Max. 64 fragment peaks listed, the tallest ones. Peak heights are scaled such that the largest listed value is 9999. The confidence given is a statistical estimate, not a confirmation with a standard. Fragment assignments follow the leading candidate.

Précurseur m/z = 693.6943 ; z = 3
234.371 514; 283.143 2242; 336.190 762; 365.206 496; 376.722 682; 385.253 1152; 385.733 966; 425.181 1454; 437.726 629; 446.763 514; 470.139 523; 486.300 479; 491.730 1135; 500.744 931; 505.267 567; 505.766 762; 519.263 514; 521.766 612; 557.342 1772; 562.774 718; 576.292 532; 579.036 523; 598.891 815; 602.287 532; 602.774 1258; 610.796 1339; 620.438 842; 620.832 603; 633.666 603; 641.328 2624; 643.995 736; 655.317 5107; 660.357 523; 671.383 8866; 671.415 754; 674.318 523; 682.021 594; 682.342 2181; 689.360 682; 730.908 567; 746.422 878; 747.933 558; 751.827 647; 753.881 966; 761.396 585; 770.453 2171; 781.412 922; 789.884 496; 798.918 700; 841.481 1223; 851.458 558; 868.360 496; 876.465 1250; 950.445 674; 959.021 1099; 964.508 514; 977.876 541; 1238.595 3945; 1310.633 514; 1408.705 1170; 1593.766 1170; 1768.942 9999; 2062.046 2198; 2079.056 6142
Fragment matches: [(283.14, "a2"), (336.19, "y6²⁺"), (376.72, "y7-H2O²⁺"), (385.25, "y3"), (385.73, "y7²⁺"), (425.18, "b3"), (486.30, "y4"), (519.26, "b8²⁺"), (557.34, "y5"), (562.77, "b9²⁺"), (610.80, "b10-H2O²⁺"), (655.32, "b11²⁺"), (671.38, "y6"), (746.42, "y14²⁺"), (770.45, "y7"), (841.48, "y8"), (876.47, "y16-NH3²⁺"), (1238.60, "b10"), (1408.71, "b12"), (1593.77, "b14"), (1768.94, "y16")]
Likeliest peptide: YFNYRPPVSNAVNATPIR - very strong
Molecular formula: C95H143N27O26; Calculated monoisotopic mass: 2078.0698 Da; Precursor mass error: -4.2 ppm; Share of listed intensity explained: 55%; Bonds covered: 11 of 17; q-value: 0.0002; Source protein: TonB-dependent outer membrane receptor (CCNA_01149, A0A0H3C8R7); Position in protein: 316-333; Measured neutral mass: 2078.061 Da; Termini: one end was not made by the enzyme

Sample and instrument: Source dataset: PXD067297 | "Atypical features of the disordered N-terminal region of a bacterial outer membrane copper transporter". Taxon: Caulobacter vibrioides NA1000. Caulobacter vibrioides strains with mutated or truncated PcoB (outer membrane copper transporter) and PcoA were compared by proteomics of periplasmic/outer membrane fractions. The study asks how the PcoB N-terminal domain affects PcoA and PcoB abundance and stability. The sample: strain: NA1000; medium: PYE. Digestion: trypsin. The peptides were measured on timsTOF Pro.